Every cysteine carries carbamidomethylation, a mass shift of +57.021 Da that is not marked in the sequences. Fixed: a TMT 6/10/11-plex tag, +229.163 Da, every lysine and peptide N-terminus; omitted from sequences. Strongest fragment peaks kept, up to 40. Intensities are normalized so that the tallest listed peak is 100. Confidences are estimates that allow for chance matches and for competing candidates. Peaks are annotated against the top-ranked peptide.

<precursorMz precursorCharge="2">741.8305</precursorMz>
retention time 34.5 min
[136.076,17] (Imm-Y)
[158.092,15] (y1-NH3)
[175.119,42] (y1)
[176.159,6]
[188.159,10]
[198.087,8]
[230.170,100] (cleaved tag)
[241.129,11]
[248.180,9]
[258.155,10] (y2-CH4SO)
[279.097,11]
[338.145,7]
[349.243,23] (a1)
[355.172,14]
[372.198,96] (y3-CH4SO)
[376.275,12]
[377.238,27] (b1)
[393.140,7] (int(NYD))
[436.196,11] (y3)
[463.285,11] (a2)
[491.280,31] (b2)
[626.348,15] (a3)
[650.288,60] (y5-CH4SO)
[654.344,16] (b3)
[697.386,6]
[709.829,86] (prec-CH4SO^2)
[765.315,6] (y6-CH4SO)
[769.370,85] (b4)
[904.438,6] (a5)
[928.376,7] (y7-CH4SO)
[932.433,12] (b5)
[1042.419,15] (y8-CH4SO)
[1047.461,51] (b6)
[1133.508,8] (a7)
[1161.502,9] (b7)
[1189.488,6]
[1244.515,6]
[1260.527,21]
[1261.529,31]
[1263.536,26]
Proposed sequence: FNYDYDNM[Oxidation]R
P(correct): 99%
PTMs: oxidation on M8; Molecular formula: C62[13C]4H92N15[15N]O21S; Calculated mass: 1481.6448 Da; Precursor mass error: +1.1 ppm; Intensity explained: 80%; Cleavages seen: 8 of 8; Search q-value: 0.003; From protein: Hemocyanin type 1 (A0A7R6RYX0); Position in protein: 3193-3201

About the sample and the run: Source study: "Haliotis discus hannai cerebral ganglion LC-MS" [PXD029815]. The sample analysed here came from Haliotis discus hannai. Experimental condition: run type: fraction series; material: cerebral ganglion; time of day: 00:00 (group D) and 12:00 (group L) mixed in TMT set. The proteins underwent trypsin digestion. Tandem mass spectra were obtained on LTQ FT by means of HCD fragmentation.